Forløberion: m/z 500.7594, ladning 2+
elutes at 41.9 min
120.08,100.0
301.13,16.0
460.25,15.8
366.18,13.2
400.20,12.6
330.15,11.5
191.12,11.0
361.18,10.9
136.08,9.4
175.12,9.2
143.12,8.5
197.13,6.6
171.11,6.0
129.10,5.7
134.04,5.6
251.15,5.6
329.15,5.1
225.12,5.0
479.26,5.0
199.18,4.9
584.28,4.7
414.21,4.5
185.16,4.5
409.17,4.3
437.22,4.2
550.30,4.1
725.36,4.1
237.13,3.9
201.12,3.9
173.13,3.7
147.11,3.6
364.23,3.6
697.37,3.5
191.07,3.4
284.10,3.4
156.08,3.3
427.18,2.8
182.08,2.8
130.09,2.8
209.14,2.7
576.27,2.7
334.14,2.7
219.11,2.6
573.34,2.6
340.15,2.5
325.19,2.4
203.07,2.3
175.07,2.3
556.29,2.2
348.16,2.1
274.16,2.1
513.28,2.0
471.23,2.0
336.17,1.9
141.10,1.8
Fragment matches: y1 +D at 134.04, y2 +G at 191.07, b2 +FA at 219.11, b3 +D at 334.14, b5 +IH at 584.28, b6 +I at 697.37, y6-H2O²⁺ at 325.19, a2 at 191.12, a5 at 556.29, internal-IHI at 364.23, internal-DIH at 366.18, internal-ADIH at 437.22, internal-DIHI at 479.26, F immonium at 120.08
Candidates:
1. FADIHIIGD, 70%
Precursor neutral mass: 999.504 Da

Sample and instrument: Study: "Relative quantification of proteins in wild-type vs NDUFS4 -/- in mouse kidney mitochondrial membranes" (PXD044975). Sample organism: Mus musculus. Sample conditions: material: kidney mitochondrial membranes; genotype: wild type; health: healthy; time: age 4-5 weeks. The sample was digested using trypsin. Spectra were recorded on Q Exactive HF using HCD fragmentation.